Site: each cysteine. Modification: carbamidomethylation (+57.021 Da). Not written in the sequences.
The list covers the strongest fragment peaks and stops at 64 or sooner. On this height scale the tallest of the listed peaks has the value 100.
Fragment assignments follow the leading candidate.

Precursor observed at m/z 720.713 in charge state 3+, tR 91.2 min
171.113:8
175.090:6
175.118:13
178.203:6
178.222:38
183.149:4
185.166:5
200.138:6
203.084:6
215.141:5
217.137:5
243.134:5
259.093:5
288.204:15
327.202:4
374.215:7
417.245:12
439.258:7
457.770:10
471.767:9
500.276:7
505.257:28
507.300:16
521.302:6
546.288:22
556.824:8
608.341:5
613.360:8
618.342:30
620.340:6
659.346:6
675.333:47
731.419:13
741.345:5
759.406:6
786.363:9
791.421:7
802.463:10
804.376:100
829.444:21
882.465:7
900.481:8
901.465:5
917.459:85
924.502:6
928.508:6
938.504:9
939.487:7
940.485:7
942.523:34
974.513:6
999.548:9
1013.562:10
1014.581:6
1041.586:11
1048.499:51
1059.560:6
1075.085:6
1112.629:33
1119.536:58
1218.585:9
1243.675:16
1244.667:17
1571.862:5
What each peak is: b2 = 171.113 | internal AM-CO = 175.090 | y1 = 175.118 | internal AM = 203.084 | internal EL-CO = 215.141 | internal EL = 243.134 | internal EE = 259.093 | y2 = 288.204 | y3 = 417.245 | b8 2+ = 471.767 | b9 2+ = 521.302 | y4 = 546.288 | b10 2+ = 556.824 | b5 = 613.360 | y5 = 675.333 | y6-H2O = 786.363 | y6 = 804.376 | b7 = 829.444 | y7 = 917.459 | b8 = 942.523 | b9 = 1041.586 | y8 = 1048.499 | b10 = 1112.629 | y9 = 1119.536 | b11 = 1243.675
Best match: IGISK(gg)SELVAMLEEEELR 99%
Elemental formula: C92H158N24O33S
Explained intensity: 62%
Taxon: Homo sapiens
Order not fixed by the main ion series: I1-G2, I3-K5, S6-E7

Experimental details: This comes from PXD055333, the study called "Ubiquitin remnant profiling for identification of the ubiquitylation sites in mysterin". The sample derives from Homo sapiens. Experimental condition: strain: HEK293T; material: cells; extract: K-ε-GG ubiquitin remnant peptide enrichment. Digested with trypsin. Spectra from Orbitrap Fusion Lumos, fragmentation method HCD.